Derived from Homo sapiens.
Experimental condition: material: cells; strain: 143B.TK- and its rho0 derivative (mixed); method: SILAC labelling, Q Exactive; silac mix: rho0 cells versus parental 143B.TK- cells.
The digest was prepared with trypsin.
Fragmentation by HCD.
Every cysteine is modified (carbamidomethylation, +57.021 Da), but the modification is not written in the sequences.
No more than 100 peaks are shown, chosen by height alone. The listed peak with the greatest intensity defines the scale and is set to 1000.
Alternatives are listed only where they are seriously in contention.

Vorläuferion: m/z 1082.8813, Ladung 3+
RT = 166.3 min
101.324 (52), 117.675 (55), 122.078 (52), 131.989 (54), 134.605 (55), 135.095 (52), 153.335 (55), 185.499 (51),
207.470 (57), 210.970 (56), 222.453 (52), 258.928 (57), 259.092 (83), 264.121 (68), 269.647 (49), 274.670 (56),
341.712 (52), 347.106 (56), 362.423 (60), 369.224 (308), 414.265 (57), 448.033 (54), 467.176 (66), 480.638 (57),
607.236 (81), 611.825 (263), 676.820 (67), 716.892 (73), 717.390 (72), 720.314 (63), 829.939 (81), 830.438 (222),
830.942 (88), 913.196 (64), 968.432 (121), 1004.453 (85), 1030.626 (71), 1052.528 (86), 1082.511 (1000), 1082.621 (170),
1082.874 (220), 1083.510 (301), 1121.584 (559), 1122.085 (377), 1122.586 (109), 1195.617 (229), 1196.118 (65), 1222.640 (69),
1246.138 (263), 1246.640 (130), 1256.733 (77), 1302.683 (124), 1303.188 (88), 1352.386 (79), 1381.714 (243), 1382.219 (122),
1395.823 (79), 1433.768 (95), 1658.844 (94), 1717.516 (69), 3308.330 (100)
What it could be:
#1 EPEEGTLTFPAQ(deam)SLSPEPLPQEEEKLPPR [80%]
#2 EPEEGTLTFPAQSLSPEPLPQEEEKLPPR picked at isotope +1 [10%]
Species: Homo sapiens
Fragment assignments, assuming the first: 369.224 y3, 1246.138 y22²⁺, 611.825 y10²⁺, 1381.714 y25²⁺, 1195.617 y21²⁺, 1082.874 prec³⁺, 1246.640 y22²⁺+i, 1302.683 y23²⁺, 1382.219 y25²⁺+i, 1303.188 y23²⁺+i, 1004.453 b9, 829.939 y14²⁺, 716.892 y12²⁺, 717.390 y12²⁺+i, 1222.640 y10, 467.176 b4-H2O, 1196.118 y21²⁺+i